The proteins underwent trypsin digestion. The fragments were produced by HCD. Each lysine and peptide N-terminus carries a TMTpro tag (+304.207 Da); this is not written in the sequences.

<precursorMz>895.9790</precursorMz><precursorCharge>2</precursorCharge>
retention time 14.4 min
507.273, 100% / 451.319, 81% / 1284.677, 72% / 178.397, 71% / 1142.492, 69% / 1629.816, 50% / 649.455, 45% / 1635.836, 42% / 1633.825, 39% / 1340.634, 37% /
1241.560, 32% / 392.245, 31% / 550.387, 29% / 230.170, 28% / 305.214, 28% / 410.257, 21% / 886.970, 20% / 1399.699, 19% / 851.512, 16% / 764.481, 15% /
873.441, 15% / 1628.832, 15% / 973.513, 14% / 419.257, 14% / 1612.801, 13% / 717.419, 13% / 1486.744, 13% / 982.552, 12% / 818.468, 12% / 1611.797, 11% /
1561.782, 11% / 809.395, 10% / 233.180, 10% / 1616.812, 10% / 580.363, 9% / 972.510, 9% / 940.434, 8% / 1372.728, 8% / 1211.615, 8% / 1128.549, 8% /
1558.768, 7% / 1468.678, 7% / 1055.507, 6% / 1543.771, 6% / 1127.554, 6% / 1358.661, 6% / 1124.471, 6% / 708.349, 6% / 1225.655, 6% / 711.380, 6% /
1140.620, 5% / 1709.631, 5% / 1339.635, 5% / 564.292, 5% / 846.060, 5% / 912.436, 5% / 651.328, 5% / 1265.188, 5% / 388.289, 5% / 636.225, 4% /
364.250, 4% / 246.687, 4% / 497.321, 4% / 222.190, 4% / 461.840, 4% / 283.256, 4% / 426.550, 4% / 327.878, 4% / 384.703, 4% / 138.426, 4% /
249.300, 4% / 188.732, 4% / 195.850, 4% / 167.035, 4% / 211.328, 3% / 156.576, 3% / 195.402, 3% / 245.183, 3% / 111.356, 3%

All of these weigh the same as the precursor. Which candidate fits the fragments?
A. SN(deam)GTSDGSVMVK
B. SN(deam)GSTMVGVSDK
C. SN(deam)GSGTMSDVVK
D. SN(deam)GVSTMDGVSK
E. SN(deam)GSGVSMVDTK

SN(deam)GSGTMSDVVK, choice C. b and y ion matches: 9 for A, 9 for B, 19 for C, 7 for D and 10 for E.

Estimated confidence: near certain, 99%
Fragment assignments:
451.32 → y1
550.39 → y2
649.46 → y3
764.48 → y4
851.51 → y5
982.55 → y6
1140.62 → y8
1284.68 → y10
1399.70 → y11
392.25 → b1
507.27 → b2
564.29 → b3
651.33 → b4
708.35 → b5
809.40 → b6
940.43 → b7
1142.49 → b9
1241.56 → b10
1340.63 → b11
364.25 → a1
912.44 → a7
886.97 → p-H2O++
305.21 → whole tag